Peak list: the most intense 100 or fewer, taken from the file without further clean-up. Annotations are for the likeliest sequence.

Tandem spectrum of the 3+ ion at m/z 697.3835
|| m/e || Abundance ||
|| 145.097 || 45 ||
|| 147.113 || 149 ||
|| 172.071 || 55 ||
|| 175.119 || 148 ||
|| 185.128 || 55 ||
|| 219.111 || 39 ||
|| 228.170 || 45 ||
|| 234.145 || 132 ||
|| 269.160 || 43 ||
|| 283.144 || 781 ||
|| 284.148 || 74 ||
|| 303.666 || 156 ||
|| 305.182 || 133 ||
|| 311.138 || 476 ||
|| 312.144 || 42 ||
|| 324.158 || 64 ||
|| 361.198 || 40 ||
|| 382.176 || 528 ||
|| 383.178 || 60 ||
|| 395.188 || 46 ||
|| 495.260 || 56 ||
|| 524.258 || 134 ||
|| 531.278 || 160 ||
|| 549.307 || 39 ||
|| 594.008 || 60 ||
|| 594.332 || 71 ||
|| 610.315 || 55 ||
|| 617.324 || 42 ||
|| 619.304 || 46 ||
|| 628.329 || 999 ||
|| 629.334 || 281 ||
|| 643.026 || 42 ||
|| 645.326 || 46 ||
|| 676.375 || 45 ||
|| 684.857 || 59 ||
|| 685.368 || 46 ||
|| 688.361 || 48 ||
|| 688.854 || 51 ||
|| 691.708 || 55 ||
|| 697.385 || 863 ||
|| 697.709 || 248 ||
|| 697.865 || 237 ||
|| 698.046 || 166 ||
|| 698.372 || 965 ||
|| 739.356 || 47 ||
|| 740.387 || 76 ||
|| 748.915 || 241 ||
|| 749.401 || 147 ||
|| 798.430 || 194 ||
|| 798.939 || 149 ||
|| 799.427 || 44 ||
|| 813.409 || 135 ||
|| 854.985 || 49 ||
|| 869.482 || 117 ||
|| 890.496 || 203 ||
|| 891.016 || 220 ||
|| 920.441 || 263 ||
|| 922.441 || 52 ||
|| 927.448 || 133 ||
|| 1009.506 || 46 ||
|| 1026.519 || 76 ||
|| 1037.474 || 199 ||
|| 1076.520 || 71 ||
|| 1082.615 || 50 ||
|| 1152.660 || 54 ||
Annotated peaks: 147.113 [y(1)], 172.071 [int. NG], 185.128 [int. AL], 219.111 [int. FA], 228.170 [int. VK], 234.145 [y(2)], 283.144 [a(2)], 284.148 [a(2)+i], 305.182 [y(3)], 311.138 [b(2)], 312.144 [b(2)+i], 324.158 [int. PPE], 382.176 [b(3)], 383.178 [b(3)+i], 495.260 [b(4)], 531.278 [y(5)], 594.008 [y(17)^3], 594.332 [b(5)], 610.315 [y(6)-18], 628.329 [y(6)], 629.334 [y(6)+i], 643.026 [y(18)^3], 684.857 [y(13)^2], 691.708 [precursor-17^3], 697.385 [precursor^3], 739.356 [y(7)-17], 740.387 [y(14)-17^2], 748.915 [y(14)^2], 798.430 [y(15)^2], 798.939 [y(15)^2+i], 813.409 [y(8)], 854.985 [y(16)^2], 890.496 [y(17)^2], 927.448 [y(9)], 1009.506 [y(10)-17], 1026.519 [y(10)]
Matches:
1) YFALVKVDKVNGQPPEASK	very high, 99%
Theoretical neutral mass: 2089.1208 Da
Mass error: +3.8 ppm
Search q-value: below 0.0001
Measured neutral mass: 2089.129 Da
Order taken from the database: V7-K9, G12-Q13, P15-E16

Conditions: In terms of species, the sample is from Burkholderia sp. H5.7(2011). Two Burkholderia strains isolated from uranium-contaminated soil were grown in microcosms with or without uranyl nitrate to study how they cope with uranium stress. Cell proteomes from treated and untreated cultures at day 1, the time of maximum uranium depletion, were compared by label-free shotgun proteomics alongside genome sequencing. Sample conditions: strain: SRS-46; genome: SAMN08567954; material: cells; treatment: uranyl nitrate; dose: 1000 µM uranium; time: 1 day; medium: 4 M medium with 0.04% yeast extract. The peptides result from digestion with trypsin. Which instrument? Q Exactive.